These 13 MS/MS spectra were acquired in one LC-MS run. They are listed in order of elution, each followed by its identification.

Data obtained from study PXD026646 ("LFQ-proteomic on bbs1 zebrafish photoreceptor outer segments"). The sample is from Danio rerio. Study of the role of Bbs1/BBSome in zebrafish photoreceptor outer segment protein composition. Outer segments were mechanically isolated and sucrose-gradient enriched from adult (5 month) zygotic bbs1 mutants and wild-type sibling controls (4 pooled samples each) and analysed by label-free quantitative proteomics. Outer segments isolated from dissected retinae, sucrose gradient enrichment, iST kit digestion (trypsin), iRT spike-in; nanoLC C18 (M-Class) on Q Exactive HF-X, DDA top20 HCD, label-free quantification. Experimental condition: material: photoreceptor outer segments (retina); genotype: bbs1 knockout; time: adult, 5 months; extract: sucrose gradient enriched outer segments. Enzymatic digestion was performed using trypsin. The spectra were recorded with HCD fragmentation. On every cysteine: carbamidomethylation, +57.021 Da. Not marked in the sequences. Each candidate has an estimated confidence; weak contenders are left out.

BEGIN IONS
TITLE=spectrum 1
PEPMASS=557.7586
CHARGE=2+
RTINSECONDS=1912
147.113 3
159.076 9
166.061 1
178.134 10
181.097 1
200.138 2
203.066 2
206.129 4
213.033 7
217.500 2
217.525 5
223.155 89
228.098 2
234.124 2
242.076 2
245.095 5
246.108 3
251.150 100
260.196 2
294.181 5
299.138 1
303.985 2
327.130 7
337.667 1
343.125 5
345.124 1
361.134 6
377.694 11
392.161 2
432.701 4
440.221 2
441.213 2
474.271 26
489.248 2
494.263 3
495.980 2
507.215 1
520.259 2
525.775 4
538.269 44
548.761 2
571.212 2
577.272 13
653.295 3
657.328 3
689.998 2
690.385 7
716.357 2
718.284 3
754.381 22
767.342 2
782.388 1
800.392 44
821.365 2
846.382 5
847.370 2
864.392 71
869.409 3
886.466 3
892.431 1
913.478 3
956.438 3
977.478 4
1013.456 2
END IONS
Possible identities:
- TGSDPYSM[+15.9949]LK (prob. 90%)
What each peak is: 147.113 = y(1); 159.076 = b(2); 228.098 = b(3)-H2O; 246.108 = b(3); 260.196 = y(2); 343.125 = b(4)-H2O; 361.134 = b(4); 377.694 = y(6)++; 494.263 = y(4); 657.328 = y(5); 690.385 = y(6)-CH4SO; 754.381 = y(6); 869.409 = y(7); 956.438 = y(8); 1013.456 = y(9)

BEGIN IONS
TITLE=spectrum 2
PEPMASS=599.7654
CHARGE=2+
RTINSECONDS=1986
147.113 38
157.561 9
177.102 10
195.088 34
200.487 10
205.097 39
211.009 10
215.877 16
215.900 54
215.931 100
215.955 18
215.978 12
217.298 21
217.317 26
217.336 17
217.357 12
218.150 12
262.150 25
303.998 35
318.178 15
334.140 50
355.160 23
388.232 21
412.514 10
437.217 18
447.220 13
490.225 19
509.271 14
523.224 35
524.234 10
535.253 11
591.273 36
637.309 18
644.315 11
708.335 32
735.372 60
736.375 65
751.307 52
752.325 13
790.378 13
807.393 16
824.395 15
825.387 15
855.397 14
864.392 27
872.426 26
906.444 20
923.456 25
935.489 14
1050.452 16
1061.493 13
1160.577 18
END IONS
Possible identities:
- FGELCTGDNGK isolated at M+1 (prob. 99%)
What each peak is: 147.113 = y(1); 177.102 = a(2); 205.097 = b(2); 318.178 = y(3); 334.140 = b(3); 447.220 = b(4); 490.225 = y(5); 591.273 = y(6); 751.307 = y(7); 864.392 = y(8); 1050.452 = y(10)

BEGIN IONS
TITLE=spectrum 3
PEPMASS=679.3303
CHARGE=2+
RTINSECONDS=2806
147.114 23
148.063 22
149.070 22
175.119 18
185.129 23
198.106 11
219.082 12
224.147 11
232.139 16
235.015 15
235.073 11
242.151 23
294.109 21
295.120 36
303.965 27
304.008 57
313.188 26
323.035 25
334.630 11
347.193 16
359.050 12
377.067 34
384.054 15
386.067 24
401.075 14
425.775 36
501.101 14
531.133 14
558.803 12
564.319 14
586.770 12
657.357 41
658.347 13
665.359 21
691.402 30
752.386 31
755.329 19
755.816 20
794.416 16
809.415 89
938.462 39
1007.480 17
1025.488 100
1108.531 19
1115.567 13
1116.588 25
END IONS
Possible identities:
- IAM[+15.9949]SEGSTFLER isolated at M+1 (prob. 99%)
What each peak is: 175.119 = y(1); 185.129 = b(2); 564.319 = y(4); 586.770 = y(10)++; 665.359 = y(5); 752.386 = y(6); 809.415 = y(7); 938.462 = y(8); 1007.480 = y(9)-H2O; 1025.488 = y(9); 1108.531 = y(10)-CH4SO

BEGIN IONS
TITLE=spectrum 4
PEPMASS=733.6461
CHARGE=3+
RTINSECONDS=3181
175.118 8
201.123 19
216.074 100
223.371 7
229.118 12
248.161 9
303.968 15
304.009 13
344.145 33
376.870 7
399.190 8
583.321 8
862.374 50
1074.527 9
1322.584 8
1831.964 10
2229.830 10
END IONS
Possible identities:
- VEDMPGDCGYAHNDEFITK isolated at M+1 (prob. 90%)
What each peak is: 201.123 = a(2); 229.118 = b(2); 248.161 = y(2); 344.145 = b(3); 862.374 = y(15)++; 1074.527 = y(9)

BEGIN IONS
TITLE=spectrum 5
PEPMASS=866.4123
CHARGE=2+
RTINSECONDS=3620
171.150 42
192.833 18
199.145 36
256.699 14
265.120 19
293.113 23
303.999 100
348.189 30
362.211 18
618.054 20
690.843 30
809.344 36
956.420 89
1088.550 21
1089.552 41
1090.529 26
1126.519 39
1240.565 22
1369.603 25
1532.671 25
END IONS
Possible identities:
- VVYENGIFTCAEGSGK isolated at M+1 (prob. 90%)
What each peak is: 171.150 = a(2); 199.145 = b(2); 265.120 = YE-CO internal; 293.113 = YE internal; 348.189 = y(4); 362.211 = b(3); 809.344 = y(8); 956.420 = y(9); 1126.519 = y(11); 1240.565 = y(12); 1369.603 = y(13); 1532.671 = y(14)

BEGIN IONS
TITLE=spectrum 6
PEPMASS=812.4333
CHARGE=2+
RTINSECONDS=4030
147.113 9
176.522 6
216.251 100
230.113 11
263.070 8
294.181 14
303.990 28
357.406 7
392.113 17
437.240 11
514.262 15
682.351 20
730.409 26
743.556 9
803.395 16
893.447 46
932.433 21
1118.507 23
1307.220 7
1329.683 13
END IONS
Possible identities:
- RDELPAPNPPLEFK isolated at M+1 (prob. 90%)
What each peak is: 147.113 = y(1); 294.181 = y(2); 437.240 = PPLE internal; 514.262 = b(4); 682.351 = b(6); 730.409 = y(6); 893.447 = b(8); 1329.683 = b(12)

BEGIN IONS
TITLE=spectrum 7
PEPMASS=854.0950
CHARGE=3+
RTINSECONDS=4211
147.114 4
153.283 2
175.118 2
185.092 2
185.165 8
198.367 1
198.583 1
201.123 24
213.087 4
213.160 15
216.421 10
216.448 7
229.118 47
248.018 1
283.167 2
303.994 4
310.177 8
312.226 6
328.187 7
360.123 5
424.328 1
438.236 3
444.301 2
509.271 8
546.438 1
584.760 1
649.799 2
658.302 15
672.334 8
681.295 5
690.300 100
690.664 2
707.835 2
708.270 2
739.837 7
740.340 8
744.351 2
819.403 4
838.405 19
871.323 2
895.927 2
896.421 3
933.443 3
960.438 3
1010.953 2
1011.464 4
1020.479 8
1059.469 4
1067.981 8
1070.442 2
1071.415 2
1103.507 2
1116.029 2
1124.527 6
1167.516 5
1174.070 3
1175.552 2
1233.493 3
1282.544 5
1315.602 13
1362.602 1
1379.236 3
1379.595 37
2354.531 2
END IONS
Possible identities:
- VLVINTEDPEAGQYNDIEDIRR isolated at M+1 (prob. 90%)
What each peak is: 175.118 = y(1); 185.165 = a(2); 213.160 = b(2); 312.226 = b(3); 444.301 = y(3); 838.405 = y(14)++; 895.927 = y(15)++; 960.438 = y(16)++; 1010.953 = y(17)++; 1011.464 = y(17)++ isotope; 1059.469 = y(18)-NH3++; 1067.981 = y(18)++; 1116.029 = y(19)-NH3++; 1124.527 = y(19)++; 1174.070 = y(20)++

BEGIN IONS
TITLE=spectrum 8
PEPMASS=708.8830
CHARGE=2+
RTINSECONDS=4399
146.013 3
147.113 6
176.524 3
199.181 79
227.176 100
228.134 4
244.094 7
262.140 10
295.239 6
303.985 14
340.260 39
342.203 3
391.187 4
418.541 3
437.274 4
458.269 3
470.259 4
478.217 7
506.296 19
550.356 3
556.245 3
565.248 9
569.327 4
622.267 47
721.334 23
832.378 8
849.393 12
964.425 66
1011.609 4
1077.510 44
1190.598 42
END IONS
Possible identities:
- LLLLN[+0.9840]QVGSSEDK (prob. 98%)
What each peak is: 147.113 = y(1); 199.181 = a(2); 227.176 = b(2); 228.134 = QV internal; 244.094 = N[+0.9840]Q internal; 262.140 = y(2); 340.260 = b(3); 342.203 = LLN[+0.9840] internal; 391.187 = y(3); 470.259 = LLN[+0.9840]Q internal; 478.217 = y(4); 550.356 = b(5)-H2O; 565.248 = y(5); 622.267 = y(6); 721.334 = y(7); 832.378 = y(8)-NH3; 849.393 = y(8); 964.425 = y(9); 1077.510 = y(10); 1190.598 = y(11)

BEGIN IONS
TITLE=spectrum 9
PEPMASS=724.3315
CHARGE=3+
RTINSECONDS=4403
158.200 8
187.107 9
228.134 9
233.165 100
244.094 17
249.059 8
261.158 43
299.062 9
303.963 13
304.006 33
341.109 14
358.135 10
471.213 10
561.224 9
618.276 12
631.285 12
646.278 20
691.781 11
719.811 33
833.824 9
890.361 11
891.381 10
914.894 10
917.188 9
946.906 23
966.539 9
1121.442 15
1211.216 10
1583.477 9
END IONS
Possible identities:
- FIQDNIFGICAHM[+15.9949]TEDNK isolated at M+2 (prob. 90%)
What each peak is: 228.134 = NI internal; 233.165 = a(2); 244.094 = QD internal; 261.158 = b(2); 358.135 = QDN internal; 561.224 = y(9)++; 646.278 = y(11)++; 719.811 = y(12)++; 890.361 = y(7); 1121.442 = y(9)

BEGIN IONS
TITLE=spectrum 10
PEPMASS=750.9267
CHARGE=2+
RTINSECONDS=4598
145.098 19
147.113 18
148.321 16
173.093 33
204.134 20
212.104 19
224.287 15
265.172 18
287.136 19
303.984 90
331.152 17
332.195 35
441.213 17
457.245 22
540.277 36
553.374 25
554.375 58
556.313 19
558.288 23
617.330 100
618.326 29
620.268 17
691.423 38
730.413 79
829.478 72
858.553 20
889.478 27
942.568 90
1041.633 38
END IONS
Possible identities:
- TAGTQVLVLGLDGAGK isolated at M+1 (prob. 99%)
What each peak is: 145.098 = a(2); 147.113 = y(1); 173.093 = b(2); 204.134 = y(2); 212.104 = b(3)-H2O; 287.136 = GTQ internal; 332.195 = y(4); 441.213 = b(5)-H2O; 540.277 = b(6)-H2O; 558.288 = b(6); 617.330 = y(7); 730.413 = y(8); 829.478 = y(9); 942.568 = y(10); 1041.633 = y(11)

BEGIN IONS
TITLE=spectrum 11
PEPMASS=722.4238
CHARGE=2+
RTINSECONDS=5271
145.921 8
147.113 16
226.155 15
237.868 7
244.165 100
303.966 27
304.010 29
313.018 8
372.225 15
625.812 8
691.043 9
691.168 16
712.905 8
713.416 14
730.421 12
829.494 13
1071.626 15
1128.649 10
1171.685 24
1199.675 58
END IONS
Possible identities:
- RDFIVVVLEGAPK isolated at M+1 (prob. 99%)
What each peak is: 147.113 = y(1); 226.155 = y(2)-H2O; 244.165 = y(2); 372.225 = y(4); 712.905 = parent-H2O++; 713.416 = y(7); 730.421 = b(6); 829.494 = b(7); 1071.626 = b(9); 1128.649 = b(10); 1171.685 = y(11); 1199.675 = b(11)

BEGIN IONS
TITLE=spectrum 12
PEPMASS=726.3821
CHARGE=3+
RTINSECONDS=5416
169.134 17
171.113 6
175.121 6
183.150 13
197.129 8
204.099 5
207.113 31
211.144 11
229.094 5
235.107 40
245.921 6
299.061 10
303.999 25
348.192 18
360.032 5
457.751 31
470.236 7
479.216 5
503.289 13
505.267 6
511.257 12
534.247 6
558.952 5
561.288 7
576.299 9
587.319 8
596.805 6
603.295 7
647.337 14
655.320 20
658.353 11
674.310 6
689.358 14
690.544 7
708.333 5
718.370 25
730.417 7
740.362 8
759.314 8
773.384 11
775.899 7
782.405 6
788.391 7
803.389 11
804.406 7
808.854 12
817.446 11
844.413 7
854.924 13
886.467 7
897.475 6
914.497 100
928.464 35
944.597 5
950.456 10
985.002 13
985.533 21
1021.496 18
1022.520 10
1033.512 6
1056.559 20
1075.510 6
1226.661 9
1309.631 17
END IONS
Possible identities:
- AYLADPTAFAVAAPVAAATEQK isolated at M+1 (prob. 99%)
What each peak is: 169.134 = PV-CO internal; 171.113 = AV internal; 197.129 = PV internal; 207.113 = a(2); 235.107 = b(2); 348.192 = b(3); 457.751 = y(9)++; 505.267 = y(4); 534.247 = b(5); 576.299 = y(5); 587.319 = PTAFAV internal; 647.337 = y(6); 718.370 = y(7); 803.389 = b(8); 817.446 = y(8); 897.475 = y(9)-NH3; 914.497 = y(9); 950.456 = b(9); 985.533 = y(10); 1021.496 = b(10); 1056.559 = y(11); 1226.661 = y(13)

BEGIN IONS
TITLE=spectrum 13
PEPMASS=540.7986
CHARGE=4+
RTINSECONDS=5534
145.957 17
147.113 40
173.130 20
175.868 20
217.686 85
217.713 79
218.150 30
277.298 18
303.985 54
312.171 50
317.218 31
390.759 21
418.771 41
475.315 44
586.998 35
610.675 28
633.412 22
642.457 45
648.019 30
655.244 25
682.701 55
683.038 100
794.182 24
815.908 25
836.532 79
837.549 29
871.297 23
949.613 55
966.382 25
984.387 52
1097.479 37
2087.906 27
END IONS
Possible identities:
- ISEAHDEDSLILGHLLVVAK isolated at M+1 (prob. 99%)
What each peak is: 147.113 = y(1); 173.130 = a(2); 218.150 = y(2); 317.218 = y(3); 418.771 = y(8)++; 475.315 = y(9)++; 586.998 = y(16)+++; 610.675 = y(17)+++; 642.457 = y(6); 648.019 = b(18)+++; 682.701 = y(19)+++; 683.038 = y(19)+++ isotope; 815.908 = b(15)++; 836.532 = y(8); 949.613 = y(9); 966.382 = b(9)-H2O; 984.387 = b(9); 1097.479 = b(10)